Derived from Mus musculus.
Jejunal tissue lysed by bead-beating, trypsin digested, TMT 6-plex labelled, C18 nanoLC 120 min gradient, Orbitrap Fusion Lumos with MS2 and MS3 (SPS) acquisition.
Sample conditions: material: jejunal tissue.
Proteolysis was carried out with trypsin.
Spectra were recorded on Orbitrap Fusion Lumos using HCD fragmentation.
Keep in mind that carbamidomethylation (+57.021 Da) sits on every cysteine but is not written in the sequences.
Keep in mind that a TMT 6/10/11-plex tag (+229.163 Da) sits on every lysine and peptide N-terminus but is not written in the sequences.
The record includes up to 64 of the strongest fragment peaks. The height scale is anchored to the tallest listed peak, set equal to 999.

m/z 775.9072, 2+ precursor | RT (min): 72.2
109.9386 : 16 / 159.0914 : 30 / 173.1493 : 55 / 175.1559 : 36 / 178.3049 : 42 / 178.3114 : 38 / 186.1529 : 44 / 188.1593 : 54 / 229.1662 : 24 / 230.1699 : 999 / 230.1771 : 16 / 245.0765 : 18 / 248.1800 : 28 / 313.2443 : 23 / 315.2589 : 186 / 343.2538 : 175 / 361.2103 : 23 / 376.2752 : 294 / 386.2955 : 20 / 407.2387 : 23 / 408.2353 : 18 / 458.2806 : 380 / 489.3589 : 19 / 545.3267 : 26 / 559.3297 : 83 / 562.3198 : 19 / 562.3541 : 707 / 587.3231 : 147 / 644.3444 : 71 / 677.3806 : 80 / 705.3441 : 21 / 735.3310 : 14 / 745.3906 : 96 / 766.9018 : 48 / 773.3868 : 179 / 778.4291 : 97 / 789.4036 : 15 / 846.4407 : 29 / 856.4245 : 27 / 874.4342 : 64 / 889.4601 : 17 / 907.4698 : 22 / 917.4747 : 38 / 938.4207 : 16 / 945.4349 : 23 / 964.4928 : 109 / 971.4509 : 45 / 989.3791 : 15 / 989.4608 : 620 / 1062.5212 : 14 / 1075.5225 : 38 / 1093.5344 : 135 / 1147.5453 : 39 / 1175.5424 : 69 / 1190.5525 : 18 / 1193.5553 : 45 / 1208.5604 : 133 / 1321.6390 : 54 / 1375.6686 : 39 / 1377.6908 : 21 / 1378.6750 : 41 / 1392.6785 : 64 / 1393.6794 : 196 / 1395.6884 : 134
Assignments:
376.2752 → y1
562.3541 → y2
677.3806 → y3
778.4291 → y4
907.4698 → y5
964.4928 → y6
1093.5344 → y7
1208.5604 → y8
343.2538 → b1
458.2806 → b2
587.3231 → b3
644.3444 → b4
773.3868 → b5
874.4342 → b6
989.4608 → b7
1175.5424 → b8
545.3267 → y2-17
889.4601 → y5-18
1075.5225 → y7-18
1190.5525 → y8-18
856.4245 → b6-18
971.4509 → b7-18
315.2589 → a1
559.3297 → a3
745.3906 → a5
846.4407 → a6
1147.5453 → a8
766.9018 → precursor-18^2+
245.0765 → int DE
159.0914 → imm. W
230.1699 → cleaved tag
Rank 1: IDEGETDWK [0.99]
Molecular formula: C63[13C]8H109N13[15N]2O23; Calculated monoisotopic mass: 1549.8030 Da; Matched intensity: 80%